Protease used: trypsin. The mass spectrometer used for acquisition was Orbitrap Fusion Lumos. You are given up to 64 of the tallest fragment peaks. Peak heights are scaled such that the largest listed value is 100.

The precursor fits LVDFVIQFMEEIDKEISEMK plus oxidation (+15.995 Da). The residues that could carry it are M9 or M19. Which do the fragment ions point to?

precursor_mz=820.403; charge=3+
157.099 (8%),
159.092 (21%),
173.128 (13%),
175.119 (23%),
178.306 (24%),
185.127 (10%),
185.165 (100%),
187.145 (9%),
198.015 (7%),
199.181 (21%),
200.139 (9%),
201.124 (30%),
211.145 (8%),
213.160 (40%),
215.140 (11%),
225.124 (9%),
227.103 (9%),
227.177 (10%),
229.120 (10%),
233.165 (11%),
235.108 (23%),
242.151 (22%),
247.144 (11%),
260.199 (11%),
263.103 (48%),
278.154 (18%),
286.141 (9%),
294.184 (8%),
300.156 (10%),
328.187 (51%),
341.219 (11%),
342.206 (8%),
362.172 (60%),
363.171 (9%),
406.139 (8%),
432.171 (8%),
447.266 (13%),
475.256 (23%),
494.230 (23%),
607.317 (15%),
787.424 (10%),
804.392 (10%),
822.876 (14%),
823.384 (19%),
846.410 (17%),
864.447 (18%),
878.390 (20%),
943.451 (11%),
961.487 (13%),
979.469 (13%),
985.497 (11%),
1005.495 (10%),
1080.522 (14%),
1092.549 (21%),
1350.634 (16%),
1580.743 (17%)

The signal assigned to y2 at 278.154, y4 at 494.230 and y9 at 1092.549 is compatible with M9 and not with M19. Localized to M9: LVDFVIQFM[+15.9949]EEIDKEISEMK.

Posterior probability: 90%
What each peak is:
185.165 → a2
362.172 → int VDF
328.187 → b3
213.160 → b2
475.256 → b4
494.230 → y4
1092.549 → y9
878.390 → y14-NH3²⁺
823.384 → y13²⁺ iso1
278.154 → y2
864.447 → y7
1580.743 → y13-CH4SO
1350.634 → y11
607.317 → y5
822.876 → y13²⁺
979.469 → y8
341.219 → int VIQ
943.451 → y15²⁺